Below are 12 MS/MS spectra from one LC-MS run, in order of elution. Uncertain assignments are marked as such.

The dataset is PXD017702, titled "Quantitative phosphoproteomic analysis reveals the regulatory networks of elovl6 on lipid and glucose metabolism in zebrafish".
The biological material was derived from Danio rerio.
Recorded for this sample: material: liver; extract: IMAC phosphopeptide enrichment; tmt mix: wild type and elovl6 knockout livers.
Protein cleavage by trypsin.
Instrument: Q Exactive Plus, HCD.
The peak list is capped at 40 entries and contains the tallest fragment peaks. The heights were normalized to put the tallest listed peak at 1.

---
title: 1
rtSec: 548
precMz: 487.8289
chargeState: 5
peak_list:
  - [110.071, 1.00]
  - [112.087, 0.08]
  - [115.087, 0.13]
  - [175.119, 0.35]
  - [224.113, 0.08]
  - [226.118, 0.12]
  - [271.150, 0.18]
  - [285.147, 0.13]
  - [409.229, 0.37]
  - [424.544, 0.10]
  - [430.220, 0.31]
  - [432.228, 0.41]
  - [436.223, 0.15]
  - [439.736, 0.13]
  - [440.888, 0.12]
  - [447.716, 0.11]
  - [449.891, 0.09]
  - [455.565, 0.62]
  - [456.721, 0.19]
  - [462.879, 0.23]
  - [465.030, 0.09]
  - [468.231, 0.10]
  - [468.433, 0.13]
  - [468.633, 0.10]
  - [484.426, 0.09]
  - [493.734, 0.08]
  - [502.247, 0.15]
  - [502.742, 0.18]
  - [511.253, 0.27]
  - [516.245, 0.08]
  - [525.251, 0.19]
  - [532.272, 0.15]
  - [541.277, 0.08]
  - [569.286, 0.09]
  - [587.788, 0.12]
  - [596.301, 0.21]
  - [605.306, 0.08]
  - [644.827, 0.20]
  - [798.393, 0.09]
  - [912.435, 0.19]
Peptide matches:
1. (tmt)-SDHTQNHPQENVSRS(ph)PHR | very likely, 85%
2. (tmt)-SDHTQNHPQENVS(ph)RSPHR | long shot, 10%
The site of the modification is ambiguous.
Precursor error: -0.4 ppm
Taxon: Danio rerio
Observed mass: 2434.108 Da
Order not shown by the fragments: S1-D2, T4-Q5, P8-S15, P16-H17
Marked peaks, taking the likeliest candidate:
y1 175.119
y3 409.229
y11³⁺ 462.879
b2 432.228
b3 569.286
b3²⁺ 285.147
b5 798.393
b6 912.435
b6²⁺ 456.721
b7²⁺ 525.251
y9-H3PO4²⁺ 532.272
y10-H3PO4²⁺ 596.301
y11-H3PO4²⁺ 644.827
b6-H2O²⁺ 447.716
b7-H2O²⁺ 516.245
prec-H3PO4⁵⁺ 468.231
prec-NH3⁵⁺ 484.426
internal PQ 226.118
H immonium 110.071
R-NH3 immonium 112.087
prec-H3PO4⁵⁺ 13C 468.433
prec-H3PO4⁵⁺ 13C2 468.633

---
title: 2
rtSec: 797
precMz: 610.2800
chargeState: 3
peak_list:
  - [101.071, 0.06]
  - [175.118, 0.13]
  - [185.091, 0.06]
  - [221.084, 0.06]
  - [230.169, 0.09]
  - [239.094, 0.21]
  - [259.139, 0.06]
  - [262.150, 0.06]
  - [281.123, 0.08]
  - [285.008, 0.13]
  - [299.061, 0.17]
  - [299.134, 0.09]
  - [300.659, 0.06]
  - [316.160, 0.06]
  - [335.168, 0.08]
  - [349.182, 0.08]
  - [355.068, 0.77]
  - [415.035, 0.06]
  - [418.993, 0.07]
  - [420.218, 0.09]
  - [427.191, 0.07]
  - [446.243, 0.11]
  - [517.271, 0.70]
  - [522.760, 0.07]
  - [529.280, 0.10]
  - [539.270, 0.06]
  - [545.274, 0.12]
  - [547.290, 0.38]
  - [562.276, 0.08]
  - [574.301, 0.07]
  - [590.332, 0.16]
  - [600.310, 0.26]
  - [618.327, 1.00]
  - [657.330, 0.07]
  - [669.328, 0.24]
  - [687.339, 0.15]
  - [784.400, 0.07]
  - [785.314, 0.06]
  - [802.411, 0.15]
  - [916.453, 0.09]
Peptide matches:
1. (tmt)-SETAPSNQST(ph)PASSR | near certain, 99%
Precursor error: -1.2 ppm
Taxon: Danio rerio
Observed mass: 1827.818 Da
Order not shown by the fragments: S1-E2, P5-S6, S9-T10
Marked peaks:
y1 175.118
y2 262.150
y3 349.182
y4 420.218
y5 517.271
y5²⁺ 259.139
y7 785.314
b2 446.243
b3 547.290
b4 618.327
b6 802.411
b7 916.453
y6-H3PO4²⁺ 300.659
y7-H3PO4 687.339
b3-H2O 529.280
b6-H2O 784.400
a4 590.332
internal PS 185.091
internal PSN-H2O 281.123
internal PSN 299.134
internal PSNQ 427.191
Q immonium 101.071
cleaved tag 230.169

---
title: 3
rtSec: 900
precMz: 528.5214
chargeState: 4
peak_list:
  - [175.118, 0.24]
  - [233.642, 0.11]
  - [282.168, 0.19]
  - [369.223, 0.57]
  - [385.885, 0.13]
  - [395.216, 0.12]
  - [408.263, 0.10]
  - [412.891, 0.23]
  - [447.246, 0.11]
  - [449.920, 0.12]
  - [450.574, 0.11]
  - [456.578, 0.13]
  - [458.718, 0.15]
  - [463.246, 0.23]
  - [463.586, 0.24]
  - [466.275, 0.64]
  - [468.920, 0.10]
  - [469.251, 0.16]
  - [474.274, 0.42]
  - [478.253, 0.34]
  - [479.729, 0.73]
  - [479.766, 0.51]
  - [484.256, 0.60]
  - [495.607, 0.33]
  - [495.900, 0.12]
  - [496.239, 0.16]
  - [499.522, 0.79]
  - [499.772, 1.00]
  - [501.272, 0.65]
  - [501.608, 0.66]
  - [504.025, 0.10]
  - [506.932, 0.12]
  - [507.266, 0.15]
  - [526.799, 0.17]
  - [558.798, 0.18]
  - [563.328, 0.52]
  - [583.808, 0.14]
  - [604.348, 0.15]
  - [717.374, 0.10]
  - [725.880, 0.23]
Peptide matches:
1. (tmt)-RGEERPQTPST(ph)PPPPR | toss-up, 55%
2. (tmt)-RGEERPQTPS(ph)TPPPPR | long shot, 20%
3. (tmt)-RGEERPQT(ph)PSTPPPPR | long shot, 10%
The site of the modification is ambiguous.
Taxon: Danio rerio
Observed mass: 2110.056 Da
Marked peaks, taking the likeliest candidate:
y1 175.118
y3 369.223
y4 466.275
y4²⁺ 233.642
y5 563.328
y5²⁺ 282.168
b8³⁺ 395.216
b10³⁺ 456.578
b6-NH3²⁺ 469.251
b8-NH3²⁺ 583.808
b11-H3PO4²⁺ 725.880
prec-H3PO4⁴⁺ 504.025

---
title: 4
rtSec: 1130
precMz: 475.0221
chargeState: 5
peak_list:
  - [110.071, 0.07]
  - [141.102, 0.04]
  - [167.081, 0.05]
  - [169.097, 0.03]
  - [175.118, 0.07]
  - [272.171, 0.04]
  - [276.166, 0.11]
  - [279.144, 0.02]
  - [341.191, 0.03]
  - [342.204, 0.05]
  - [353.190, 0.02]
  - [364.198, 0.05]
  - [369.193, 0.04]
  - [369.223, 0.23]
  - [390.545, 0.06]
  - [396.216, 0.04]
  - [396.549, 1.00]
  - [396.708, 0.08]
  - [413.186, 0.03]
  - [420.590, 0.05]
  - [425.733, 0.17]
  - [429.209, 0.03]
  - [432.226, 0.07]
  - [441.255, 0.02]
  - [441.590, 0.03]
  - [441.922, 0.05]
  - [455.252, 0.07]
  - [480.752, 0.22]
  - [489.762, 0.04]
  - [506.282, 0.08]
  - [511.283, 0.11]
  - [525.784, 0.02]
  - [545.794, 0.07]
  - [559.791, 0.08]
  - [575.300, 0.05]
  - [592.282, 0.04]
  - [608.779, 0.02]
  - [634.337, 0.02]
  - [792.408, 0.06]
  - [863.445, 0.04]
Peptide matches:
1. (tmt)-EAPRPES(ph)AS(ph)PPASAQHPPR | near certain, 99%
Precursor error: +0.8 ppm
Taxon: Danio rerio
Observed mass: 2370.074 Da
Order not shown by the fragments: E1-R4, P5-E6, S7-P10
Marked peaks:
y1 175.118
y2 272.171
y3 369.223
y4 506.282
y5 634.337
y6²⁺ 353.190
y7 792.408
y7²⁺ 396.708
y8 863.445
y8²⁺ 432.226
y9²⁺ 480.752
b4²⁺ 342.204
b6²⁺ 455.252
b7-H3PO4²⁺ 489.762
b9-H3PO4²⁺ 608.779
internal PASAQH 592.282
H immonium 110.071

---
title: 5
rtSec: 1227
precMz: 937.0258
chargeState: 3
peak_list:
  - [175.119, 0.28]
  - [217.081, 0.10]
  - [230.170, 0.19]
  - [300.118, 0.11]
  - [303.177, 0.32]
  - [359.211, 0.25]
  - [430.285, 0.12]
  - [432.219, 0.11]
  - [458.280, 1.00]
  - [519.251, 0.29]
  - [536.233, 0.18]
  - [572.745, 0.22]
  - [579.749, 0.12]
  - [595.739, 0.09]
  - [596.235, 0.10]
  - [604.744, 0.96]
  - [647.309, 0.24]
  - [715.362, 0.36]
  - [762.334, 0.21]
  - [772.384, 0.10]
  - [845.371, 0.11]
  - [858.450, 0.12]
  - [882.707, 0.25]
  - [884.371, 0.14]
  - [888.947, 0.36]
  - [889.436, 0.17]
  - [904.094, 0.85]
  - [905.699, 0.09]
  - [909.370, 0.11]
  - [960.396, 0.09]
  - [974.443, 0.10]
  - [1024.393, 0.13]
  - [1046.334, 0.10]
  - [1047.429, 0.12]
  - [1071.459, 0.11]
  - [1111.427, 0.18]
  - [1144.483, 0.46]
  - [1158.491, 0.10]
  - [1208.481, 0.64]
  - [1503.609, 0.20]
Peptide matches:
1. (tmt)-EVPC(cam)GS(ph)DDSSEEPSDM(ox)DQSEQR | toss-up, 55%
2. (tmt)-EVPC(cam)GSDDS(ph)SEEPSDM(ox)DQSEQR | toss-up, 40%
The site of the modification is ambiguous.
Taxon: Danio rerio
Observed mass: 2808.056 Da
Marked peaks, taking the likeliest candidate:
y1 175.119
y2 303.177
y3 432.219
y4 519.251
y5 647.309
y6 762.334
y7 909.370
y8 1024.393
y9 1111.427
y10 1208.481
y10²⁺ 604.744
b1 359.211
b2 458.280
b4 715.362
b5 772.384
y7-CH4SO 845.371
y8-CH4SO 960.396
y9-CH4SO 1047.429
y10-CH4SO 1144.483
y10-CH4SO²⁺ 572.745
y10-H2O²⁺ 595.739
y10-NH3²⁺ 596.235
b8-H3PO4 1071.459
b9-H3PO4 1158.491
b12-H3PO4 1503.609
a2 430.285
internal SE 217.081
internal PSD 300.118
cleaved tag 230.170

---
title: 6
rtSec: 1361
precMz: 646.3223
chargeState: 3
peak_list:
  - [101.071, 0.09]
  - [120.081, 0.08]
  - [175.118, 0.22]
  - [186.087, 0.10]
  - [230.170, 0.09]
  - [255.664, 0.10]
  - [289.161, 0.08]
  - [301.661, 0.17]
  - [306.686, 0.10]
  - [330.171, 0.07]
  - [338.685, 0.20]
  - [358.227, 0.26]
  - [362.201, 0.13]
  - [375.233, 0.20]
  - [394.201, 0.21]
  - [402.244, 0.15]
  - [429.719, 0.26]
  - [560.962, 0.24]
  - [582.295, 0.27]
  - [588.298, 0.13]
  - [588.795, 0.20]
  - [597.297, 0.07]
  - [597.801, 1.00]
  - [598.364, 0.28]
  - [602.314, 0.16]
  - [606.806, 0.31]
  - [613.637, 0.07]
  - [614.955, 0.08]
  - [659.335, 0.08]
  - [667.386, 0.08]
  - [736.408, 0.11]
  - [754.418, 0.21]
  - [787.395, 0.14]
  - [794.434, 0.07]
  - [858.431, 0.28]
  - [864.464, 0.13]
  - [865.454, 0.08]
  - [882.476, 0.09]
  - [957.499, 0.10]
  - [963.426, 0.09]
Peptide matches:
1. (tmt)-QPM(ox)GQAVQSS(ph)PVLNR | very likely, 95%
Precursor error: +0.5 ppm
Taxon: Danio rerio
Observed mass: 1935.945 Da
Order not shown by the fragments: P2-M3, Q8-S10, P11-V12
Marked peaks:
y1 175.118
y2 289.161
y3 402.244
y5 598.364
b1 358.227
b3 602.314
b4 659.335
b5 787.395
b6 858.431
b7 957.499
y6-H3PO4 667.386
y7-H3PO4 754.418
y8-H3PO4 882.476
y8-NH3 963.426
b6-CH4SO 794.434
Q immonium 101.071
cleaved tag 230.170

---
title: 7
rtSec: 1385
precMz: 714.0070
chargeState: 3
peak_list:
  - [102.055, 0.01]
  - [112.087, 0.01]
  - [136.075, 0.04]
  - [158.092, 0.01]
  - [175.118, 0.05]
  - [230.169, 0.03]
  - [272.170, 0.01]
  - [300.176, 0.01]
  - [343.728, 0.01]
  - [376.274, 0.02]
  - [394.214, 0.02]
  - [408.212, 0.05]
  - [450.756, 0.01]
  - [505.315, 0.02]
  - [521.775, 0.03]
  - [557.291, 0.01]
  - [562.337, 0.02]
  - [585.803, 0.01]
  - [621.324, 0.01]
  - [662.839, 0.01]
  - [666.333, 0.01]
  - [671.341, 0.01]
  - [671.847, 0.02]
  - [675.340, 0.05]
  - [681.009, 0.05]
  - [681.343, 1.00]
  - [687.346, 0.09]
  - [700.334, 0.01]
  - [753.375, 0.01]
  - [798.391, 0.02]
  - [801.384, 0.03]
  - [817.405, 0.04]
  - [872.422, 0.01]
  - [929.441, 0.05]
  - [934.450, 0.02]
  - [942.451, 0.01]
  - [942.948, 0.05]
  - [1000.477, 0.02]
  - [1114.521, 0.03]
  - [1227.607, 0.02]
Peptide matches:
1. (tmt)-S(ph)GSRSEINAGATYQYAR | likely, 70%
2. (tmt)-SGS(ph)RSEINAGATYQYAR | long shot, 25%
The site of the modification is ambiguous.
Taxon: Danio rerio
Observed mass: 2138.999 Da
Marked peaks, taking the likeliest candidate:
y1 175.118
y5 700.334
y6 801.384
y7 872.422
y8 929.441
y9 1000.477
y10 1114.521
y11 1227.607
y1-NH3 158.092
b4-H3PO4²⁺ 300.176
b6-H3PO4²⁺ 408.212
b8-H3PO4²⁺ 521.775
b9-H3PO4²⁺ 557.291
b10-H3PO4²⁺ 585.803
b11-H3PO4²⁺ 621.324
b12-H3PO4²⁺ 671.847
b13-H3PO4²⁺ 753.375
b14-H3PO4²⁺ 817.405
b16-H3PO4²⁺ 934.450
prec-H3PO4³⁺ 681.343
E immonium 102.055
R-NH3 immonium 112.087
Y immonium 136.075
cleaved tag 230.169

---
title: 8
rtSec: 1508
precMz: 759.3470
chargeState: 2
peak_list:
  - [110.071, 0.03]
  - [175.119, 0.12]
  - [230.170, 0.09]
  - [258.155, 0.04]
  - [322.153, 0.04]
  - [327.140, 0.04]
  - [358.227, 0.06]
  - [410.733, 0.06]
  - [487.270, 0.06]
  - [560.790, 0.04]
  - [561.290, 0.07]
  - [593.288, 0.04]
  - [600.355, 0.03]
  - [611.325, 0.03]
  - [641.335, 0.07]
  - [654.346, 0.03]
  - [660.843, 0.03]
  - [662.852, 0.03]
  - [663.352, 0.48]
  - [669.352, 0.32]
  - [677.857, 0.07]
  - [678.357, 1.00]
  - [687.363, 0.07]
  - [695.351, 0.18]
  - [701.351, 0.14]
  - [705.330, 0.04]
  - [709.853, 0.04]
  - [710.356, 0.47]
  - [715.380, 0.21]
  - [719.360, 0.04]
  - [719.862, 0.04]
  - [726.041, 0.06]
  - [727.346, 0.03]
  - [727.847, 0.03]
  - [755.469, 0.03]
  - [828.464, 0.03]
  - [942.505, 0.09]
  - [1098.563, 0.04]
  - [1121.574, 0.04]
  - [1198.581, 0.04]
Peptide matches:
1. (tmt)-QELDLNSS(ph)M(ox)R | likely, 65%
2. (tmt)-QELDLNS(ph)SM(ox)R | long shot, 30%
The site of the modification is ambiguous.
Taxon: Danio rerio
Observed mass: 1516.679 Da
Marked peaks, taking the likeliest candidate:
y1 175.119
y2 322.153
b1 358.227
b2 487.270
b3 600.355
b4 715.380
b5 828.464
b6 942.505
y2-CH4SO 258.155
y6-H3PO4 705.330
b8-H3PO4 1098.563
prec-H3PO4²⁺ 710.356
prec-CH4SO²⁺ 727.346
cleaved tag 230.170
prec-CH4SO²⁺ 13C 727.847

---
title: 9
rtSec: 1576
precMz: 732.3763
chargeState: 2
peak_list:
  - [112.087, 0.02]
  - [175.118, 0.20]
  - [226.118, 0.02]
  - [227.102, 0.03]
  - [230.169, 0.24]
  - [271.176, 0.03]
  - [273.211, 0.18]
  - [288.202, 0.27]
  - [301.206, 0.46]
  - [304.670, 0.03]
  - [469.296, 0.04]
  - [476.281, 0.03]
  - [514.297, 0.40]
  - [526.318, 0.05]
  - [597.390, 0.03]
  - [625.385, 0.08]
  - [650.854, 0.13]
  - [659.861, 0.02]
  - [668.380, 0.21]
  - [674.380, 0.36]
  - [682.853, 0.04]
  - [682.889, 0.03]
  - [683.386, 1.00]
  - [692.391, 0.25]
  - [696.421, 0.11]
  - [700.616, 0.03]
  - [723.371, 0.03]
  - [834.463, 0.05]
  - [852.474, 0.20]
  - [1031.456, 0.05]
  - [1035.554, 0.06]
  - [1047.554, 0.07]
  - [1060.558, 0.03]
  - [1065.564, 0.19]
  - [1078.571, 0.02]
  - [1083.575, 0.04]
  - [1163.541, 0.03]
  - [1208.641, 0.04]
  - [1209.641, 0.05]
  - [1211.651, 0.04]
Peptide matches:
1. (tmt)-APAGVASS(ph)PELR | very likely, 90%
2. (tmt)-APAGVAS(ph)SPELR | long shot, 5%
The site of the modification is ambiguous.
Precursor error: -0.2 ppm
Taxon: Danio rerio
Observed mass: 1462.738 Da
Order not shown by the fragments: P2-A3, S7-S8, P9-E10
Marked peaks, taking the likeliest candidate:
y1 175.118
y2 288.202
y4 514.297
y11 1163.541
b1 301.206
b3 469.296
b4 526.318
b5 625.385
b6 696.421
y2-NH3 271.176
y11-H3PO4 1065.564
b8-H3PO4 852.474
b10-H3PO4 1078.571
a1 273.211
a5 597.390
prec-H3PO4²⁺ 683.386
prec-H2O²⁺ 723.371
internal PAG 226.118
internal PE 227.102
R-NH3 immonium 112.087
cleaved tag 230.169

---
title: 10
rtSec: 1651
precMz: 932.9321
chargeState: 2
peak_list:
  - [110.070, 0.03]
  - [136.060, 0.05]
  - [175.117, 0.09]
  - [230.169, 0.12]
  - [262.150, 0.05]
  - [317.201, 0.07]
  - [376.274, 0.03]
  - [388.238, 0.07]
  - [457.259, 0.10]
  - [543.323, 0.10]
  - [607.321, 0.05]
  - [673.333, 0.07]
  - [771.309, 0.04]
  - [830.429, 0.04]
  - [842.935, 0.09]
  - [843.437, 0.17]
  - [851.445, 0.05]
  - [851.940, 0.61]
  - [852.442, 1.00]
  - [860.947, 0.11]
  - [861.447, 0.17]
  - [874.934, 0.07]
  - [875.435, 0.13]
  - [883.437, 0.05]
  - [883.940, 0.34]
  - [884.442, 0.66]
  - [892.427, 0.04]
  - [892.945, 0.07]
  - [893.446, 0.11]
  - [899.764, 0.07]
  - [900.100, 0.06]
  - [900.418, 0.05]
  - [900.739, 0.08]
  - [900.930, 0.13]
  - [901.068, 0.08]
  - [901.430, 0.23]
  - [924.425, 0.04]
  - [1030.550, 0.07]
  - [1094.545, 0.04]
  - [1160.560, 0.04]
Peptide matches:
1. (tmt)-SAS(ph)TDLGTTDM(ox)VVSR | very likely, 85%
2. (tmt)-SAST(ph)DLGTTDM(ox)VVSR | long shot, 10%
The site of the modification is ambiguous.
Precursor error: +0.4 ppm
Taxon: Danio rerio
Observed mass: 1863.850 Da
Order not shown by the fragments: S3-D5, L6-D10, M11-V13
Marked peaks, taking the likeliest candidate:
y1 175.117
y2 262.150
y5 607.321
y10 1094.545
b1 317.201
b2 388.238
b5 771.309
y5-CH4SO 543.323
y10-CH4SO 1030.550
b3-H3PO4 457.259
b5-H3PO4 673.333
b7-H3PO4 843.437
b10-H3PO4 1160.560
prec-H3PO4²⁺ 883.940
prec-CH4SO²⁺ 900.930
cleaved tag 230.169
prec-H3PO4²⁺ 13C 884.442
prec-CH4SO²⁺ 13C 901.430

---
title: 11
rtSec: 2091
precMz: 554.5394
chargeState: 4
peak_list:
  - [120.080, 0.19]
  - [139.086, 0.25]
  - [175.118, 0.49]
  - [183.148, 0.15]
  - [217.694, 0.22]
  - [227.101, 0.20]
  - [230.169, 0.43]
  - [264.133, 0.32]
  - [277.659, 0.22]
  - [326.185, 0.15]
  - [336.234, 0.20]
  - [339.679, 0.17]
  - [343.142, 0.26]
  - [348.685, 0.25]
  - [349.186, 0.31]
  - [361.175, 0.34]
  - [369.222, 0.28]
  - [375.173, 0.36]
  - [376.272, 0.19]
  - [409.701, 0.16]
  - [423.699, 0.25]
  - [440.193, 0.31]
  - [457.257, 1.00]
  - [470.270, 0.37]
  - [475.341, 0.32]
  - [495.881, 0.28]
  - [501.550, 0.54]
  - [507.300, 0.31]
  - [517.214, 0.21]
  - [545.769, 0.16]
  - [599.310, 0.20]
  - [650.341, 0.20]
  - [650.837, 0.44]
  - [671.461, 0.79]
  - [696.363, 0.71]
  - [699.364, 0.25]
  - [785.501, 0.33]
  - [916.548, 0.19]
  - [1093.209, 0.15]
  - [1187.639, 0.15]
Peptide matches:
1. (tmt)-SGT(ph)PPPPPPTAPLPETPPR | likely, 80%
2. (tmt)-S(ph)GTPPPPPPTAPLPETPPR | long shot, 10%
The site of the modification is ambiguous.
Taxon: Danio rerio
Observed mass: 2214.128 Da
Marked peaks, taking the likeliest candidate:
y1 175.118
y3 369.222
y4 470.270
y5 599.310
y6 696.363
y6²⁺ 348.685
y6-H2O²⁺ 339.679
b3-H3PO4 457.257
cleaved tag 230.169

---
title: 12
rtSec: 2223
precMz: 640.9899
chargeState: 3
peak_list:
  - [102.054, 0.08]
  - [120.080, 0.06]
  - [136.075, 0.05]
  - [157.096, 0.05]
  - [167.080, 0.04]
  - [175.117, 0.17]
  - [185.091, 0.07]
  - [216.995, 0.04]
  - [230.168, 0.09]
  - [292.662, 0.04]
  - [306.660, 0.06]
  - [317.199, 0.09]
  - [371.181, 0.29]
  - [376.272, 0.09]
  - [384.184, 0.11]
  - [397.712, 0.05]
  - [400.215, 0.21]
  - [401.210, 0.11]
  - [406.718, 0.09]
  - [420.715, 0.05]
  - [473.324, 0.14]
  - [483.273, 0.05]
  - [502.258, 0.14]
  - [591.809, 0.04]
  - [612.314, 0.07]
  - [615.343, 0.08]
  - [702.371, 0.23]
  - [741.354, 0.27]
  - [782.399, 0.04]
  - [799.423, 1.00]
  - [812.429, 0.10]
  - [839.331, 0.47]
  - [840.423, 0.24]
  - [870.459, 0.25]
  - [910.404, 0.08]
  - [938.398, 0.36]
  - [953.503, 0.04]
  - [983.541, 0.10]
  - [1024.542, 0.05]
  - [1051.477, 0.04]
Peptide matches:
1. (tmt)-SPS(ph)EEVIAPSITPER | very likely, 90%
2. (tmt)-S(ph)PSEEVIAPSITPER | long shot, 10%
The site of the modification is ambiguous.
Precursor error: +1.8 ppm
Taxon: Danio rerio
Observed mass: 1919.948 Da
Order not shown by the fragments: P2-E5, P13-E14
Marked peaks, taking the likeliest candidate:
y1 175.117
y3 401.210
y4 502.258
y5 615.343
y6 702.371
y7 799.423
y7²⁺ 400.215
y8 870.459
y9 983.541
b1 317.199
b5 839.331
b6 938.398
b7 1051.477
y3-NH3 384.184
y7-NH3 782.399
b3-H3PO4 483.273
b4-H3PO4 612.314
b5-H3PO4 741.354
b6-H3PO4 840.423
b7-H3PO4 953.503
b8-H3PO4 1024.542
a6 910.404
internal PS-CO 157.096
internal PS-H2O 167.080
internal PS 185.091
E immonium 102.054
cleaved tag 230.168